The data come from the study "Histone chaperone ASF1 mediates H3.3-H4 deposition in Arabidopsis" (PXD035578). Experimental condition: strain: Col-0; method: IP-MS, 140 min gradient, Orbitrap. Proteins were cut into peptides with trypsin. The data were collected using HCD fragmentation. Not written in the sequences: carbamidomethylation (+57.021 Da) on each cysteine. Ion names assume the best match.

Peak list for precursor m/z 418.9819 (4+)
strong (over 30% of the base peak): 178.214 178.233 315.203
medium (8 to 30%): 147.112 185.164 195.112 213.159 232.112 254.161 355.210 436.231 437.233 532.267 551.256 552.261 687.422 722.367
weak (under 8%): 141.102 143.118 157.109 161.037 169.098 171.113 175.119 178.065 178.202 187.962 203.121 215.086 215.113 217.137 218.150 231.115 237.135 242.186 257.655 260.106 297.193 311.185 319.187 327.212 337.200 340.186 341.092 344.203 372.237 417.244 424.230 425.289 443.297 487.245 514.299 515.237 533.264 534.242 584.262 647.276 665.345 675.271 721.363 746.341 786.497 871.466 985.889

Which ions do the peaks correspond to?
y(1)+ +K 147.11
y(2)+ +A 218.15
y(3)+ +P 315.20
y(4)+ +K 443.30
y(6)+ +ML 687.42
y(7)+ +V 786.50
b(2)+ +RP 254.16
b(3)+ +T 355.21
b(4)+ +C 515.24
b(5)+ +C 675.27
y(3)-H2O+ 297.19
y(4)-H2O+ 425.29
b(2)-NH3+ 237.14
b(3)-H2O+ 337.20
a(3)+ 327.21
a(4)+ 487.25
a(5)+ 647.28
internal LVM 344.20

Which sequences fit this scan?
{"RPTCCVLVMLKPAK": "high"}

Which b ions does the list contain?
b2, b3, b4 and b5.

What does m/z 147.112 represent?
The ion y(1)+ accounts for m/z 147.112: the last residue (K), charge 1+.

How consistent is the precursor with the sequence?
Error in ppm: -0.1 (calculated m/z 418.9819).